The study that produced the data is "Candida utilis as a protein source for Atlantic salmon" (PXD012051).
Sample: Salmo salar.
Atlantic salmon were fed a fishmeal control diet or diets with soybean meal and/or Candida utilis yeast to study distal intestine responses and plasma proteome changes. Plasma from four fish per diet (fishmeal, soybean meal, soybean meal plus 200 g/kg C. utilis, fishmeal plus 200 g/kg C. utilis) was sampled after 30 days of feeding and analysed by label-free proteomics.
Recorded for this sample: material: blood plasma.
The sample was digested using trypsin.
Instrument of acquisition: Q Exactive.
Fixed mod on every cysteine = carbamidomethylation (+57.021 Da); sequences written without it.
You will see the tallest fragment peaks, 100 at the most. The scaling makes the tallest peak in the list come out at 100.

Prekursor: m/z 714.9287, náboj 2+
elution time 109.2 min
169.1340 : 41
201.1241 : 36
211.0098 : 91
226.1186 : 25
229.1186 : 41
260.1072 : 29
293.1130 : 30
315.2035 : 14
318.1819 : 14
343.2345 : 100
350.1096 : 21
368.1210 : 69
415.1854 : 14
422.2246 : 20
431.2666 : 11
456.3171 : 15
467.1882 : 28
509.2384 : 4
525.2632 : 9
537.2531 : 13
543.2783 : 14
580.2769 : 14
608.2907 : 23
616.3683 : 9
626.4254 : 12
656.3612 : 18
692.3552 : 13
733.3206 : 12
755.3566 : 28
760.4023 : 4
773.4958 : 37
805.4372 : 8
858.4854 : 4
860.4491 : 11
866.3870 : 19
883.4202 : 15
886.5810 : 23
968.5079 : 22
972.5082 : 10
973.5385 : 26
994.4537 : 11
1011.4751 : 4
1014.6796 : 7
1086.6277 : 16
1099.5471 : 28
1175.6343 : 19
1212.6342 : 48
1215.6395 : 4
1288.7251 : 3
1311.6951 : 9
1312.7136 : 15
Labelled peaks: 201.1241 [a2], 229.1186 [b2], 318.1819 [int(IFG)], 343.2345 [y3], 415.1854 [b4], 431.2666 [int(IFGL)], 456.3171 [y4], 525.2632 [b5-H2O], 543.2783 [b5], 626.4254 [y6], 656.3612 [b6], 773.4958 [y7], 860.4491 [b8], 886.5810 [y8], 973.5385 [b9], 1014.6796 [y9], 1086.6277 [b10]
Plausible peptides:
- LDADKIFGLLPVK (99%)
Mods: none
Molecular formula: C68H113N15O18
Calculated monoisotopic mass: 1427.8388 Da
Mass error: +2.8 ppm
Matched intensity: 36%
Bond coverage: 8 of 12
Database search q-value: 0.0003
From protein: Alpha-2-macroglobulin (LOC106580921, A0A1S3NRT6)
Protein positions: 629-641
Organism: Salmo salar
Order not fixed by the main ion series: L1-D2, A3-D4, P11-K13